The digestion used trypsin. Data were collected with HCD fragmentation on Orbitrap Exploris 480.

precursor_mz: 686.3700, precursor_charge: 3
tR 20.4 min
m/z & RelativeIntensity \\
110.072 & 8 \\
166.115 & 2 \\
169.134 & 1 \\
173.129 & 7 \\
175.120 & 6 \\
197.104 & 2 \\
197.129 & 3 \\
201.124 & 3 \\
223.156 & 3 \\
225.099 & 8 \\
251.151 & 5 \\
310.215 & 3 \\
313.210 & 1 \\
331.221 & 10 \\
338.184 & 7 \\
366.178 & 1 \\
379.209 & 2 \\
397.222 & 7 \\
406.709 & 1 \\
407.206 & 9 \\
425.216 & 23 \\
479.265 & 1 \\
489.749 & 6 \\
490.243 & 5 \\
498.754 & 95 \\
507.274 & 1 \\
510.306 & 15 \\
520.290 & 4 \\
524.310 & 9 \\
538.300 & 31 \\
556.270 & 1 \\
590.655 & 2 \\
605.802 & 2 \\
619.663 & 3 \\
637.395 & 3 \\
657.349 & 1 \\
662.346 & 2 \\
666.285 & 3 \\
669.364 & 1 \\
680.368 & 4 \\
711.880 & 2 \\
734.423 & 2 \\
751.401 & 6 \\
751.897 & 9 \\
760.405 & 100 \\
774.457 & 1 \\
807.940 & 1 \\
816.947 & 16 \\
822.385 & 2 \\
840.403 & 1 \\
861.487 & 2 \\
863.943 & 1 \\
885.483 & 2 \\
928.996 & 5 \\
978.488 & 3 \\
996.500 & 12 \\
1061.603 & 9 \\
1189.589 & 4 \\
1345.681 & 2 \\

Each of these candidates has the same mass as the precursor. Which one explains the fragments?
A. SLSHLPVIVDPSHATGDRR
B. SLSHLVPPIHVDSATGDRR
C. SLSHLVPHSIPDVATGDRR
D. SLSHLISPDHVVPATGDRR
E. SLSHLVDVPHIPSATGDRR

Answer: A (SLSHLPVIVDPSHATGDRR). b and y ions with a match: 21 for A, 14 for B, 14 for C, 12 for D and 12 for E.

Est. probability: 99%
Identified fragments: 175.120 [y1], 331.221 [y2], 166.115 [y2++], 338.184 [y6++], 406.709 [y7++], 996.500 [y9], 498.754 [y9++], 556.270 [y10++], 605.802 [y11++], 662.346 [y12++], 711.880 [y13++], 760.405 [y14++], 816.947 [y15++], 885.483 [y16++], 590.655 [y16+++], 928.996 [y17++], 619.663 [y17+++], 201.124 [b2], 425.216 [b4], 538.300 [b5], 734.423 [b7], 1061.603 [b10], 863.943 [b17++], 313.210 [y2-H2O], 657.349 [y6-H2O], 978.488 [y9-H2O], 489.749 [y9-H2O++], 490.243 [y9-NH3++], 751.401 [y14-H2O++], 751.897 [y14-NH3++], 807.940 [y15-H2O++], 407.206 [b4-H2O], 520.290 [b5-H2O], 173.129 [a2], 397.222 [a4], 510.306 [a5], 680.368 [prec-H2O+++], 169.134 [int PV-CO], 197.104 [int SH-CO], 197.129 [int PV], 223.156 [int HL-CO], 225.099 [int SH], 251.151 [int HL], 310.215 [int LPV], 524.310 [int PVIVD], 110.072 [imm. H]